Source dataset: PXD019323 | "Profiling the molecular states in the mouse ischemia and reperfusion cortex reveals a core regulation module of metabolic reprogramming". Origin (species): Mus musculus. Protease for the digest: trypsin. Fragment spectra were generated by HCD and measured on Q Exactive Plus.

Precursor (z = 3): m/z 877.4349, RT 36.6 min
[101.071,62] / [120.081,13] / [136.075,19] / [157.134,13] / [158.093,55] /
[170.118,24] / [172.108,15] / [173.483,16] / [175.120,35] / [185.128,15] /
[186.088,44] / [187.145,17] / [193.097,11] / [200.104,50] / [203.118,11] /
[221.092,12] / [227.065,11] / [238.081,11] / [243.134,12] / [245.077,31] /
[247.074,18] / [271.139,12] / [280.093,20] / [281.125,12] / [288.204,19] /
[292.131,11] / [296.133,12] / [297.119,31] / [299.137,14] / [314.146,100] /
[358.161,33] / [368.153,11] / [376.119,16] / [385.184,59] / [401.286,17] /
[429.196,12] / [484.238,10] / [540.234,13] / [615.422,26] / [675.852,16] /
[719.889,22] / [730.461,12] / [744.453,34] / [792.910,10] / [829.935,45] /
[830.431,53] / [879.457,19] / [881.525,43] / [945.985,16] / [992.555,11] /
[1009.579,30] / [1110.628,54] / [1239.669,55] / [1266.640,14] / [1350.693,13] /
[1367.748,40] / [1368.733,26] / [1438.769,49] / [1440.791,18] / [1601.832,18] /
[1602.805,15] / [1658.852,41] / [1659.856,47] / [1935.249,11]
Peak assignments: y1 +R = 175.120; y2 +L = 288.204; y3 +I = 401.286; y4 +K(+86.04) = 615.422; y5 +E = 744.453; y6 +H = 881.525; y7 +Q = 1009.579; y8 +T = 1110.628; y9 +E = 1239.669; y10 +Q = 1367.748; y11 +A = 1438.769; y11(2+) = 719.889; y12 +Y = 1601.832; y13 +G = 1658.852; y13(2+) = 829.935; y14(2+) +V = 879.457; b2 +NA = 186.088; b3 +Q = 314.146; b4 +A = 385.184; y7-NH3 = 992.555; y10-NH3 = 1350.693; y10-NH3(2+) = 675.852; y12-NH3(2+) = 792.910; b3-H2O = 296.133; b3-NH3 = 297.119; b4-NH3 = 368.153; a2 = 158.093; int(AI-CO) = 157.134; int(AQ-CO) = 172.108; int(AI) = 185.128; int(GY-CO) = 193.097; int(AQ) = 200.104; int(GY) = 221.092; int(ED-H2O) = 227.065; int(IE) = 243.134; int(ED) = 245.077; int(DM) = 247.074; int(AQA) = 271.139; int(GYA) = 292.131; int(IED) = 358.161; int(EDM) = 376.119; int(AIED) = 429.196; imm Q = 101.071; imm Y = 136.075; y13(2+) isotope = 830.431; y13 isotope = 1659.856
Candidates:
1. NAQAIEDMVGYAQETQHEK(+86.04)ILR (probable, 90%)
Formula: C112H180N32O39S; Error: +0.9 ppm; Cleavages seen: 17 of 21; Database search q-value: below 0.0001